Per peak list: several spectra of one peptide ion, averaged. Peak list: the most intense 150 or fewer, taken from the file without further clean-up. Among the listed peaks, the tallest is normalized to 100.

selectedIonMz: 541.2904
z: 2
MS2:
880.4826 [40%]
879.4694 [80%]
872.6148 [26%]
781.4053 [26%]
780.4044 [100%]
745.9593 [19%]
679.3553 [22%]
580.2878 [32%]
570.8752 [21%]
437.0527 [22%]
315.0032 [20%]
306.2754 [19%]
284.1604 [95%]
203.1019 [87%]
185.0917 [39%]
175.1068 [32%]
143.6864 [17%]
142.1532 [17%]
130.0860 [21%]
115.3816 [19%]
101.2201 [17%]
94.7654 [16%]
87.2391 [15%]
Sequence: TTVTVSSASTK
Conf.: 0.90
Elemental formula: C44H80N12O19
Share of listed intensity explained: 72%
Assigned peaks: y6 = 580.2878, y7 = 679.3553, y8 = 780.4044, y9 = 879.4694, b2 = 203.1019, y1-NH3 = 130.0860, b2-H2O = 185.0917, b3-H2O = 284.1604, a2 = 175.1068, y8 M+1 = 781.4053, y9 M+1 = 880.4826

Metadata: MS/MS fragmentation: HCD.